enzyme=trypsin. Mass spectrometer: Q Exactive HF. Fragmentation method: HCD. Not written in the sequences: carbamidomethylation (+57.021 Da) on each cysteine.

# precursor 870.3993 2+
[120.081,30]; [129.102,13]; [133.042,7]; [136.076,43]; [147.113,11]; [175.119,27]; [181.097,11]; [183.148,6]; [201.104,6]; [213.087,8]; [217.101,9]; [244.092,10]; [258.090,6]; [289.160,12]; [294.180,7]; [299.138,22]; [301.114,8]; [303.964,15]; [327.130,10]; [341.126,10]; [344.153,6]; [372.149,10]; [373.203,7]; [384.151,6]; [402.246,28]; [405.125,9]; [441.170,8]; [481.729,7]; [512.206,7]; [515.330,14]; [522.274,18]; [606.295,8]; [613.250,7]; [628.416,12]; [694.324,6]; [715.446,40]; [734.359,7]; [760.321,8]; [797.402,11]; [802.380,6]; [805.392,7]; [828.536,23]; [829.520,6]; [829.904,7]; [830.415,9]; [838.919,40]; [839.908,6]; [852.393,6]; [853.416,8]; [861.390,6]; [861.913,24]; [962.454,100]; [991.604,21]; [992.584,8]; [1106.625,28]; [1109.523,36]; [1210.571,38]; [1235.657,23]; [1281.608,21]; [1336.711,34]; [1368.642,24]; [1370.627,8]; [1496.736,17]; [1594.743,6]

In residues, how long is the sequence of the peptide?
Its length is 17 residues.

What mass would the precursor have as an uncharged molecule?
1738.784 Da, the result of (m/z minus 1.00728) times 2.

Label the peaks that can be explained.
175.119  y1
606.295  y5
734.359  y6
962.454  y8
481.729  y8++
1109.523  y9
1210.571  y10
1281.608  y11
1368.642  y12
244.092  b3
301.114  b4
372.149  b5
441.170  b6-H2O
512.206  b7-H2O
613.250  b8-H2O
760.321  b9-H2O
861.390  precursor-H2O++
120.081  imm(F)
133.042  imm(C(cam))

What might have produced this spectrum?
GDAGASATFPMQCSALR (99%)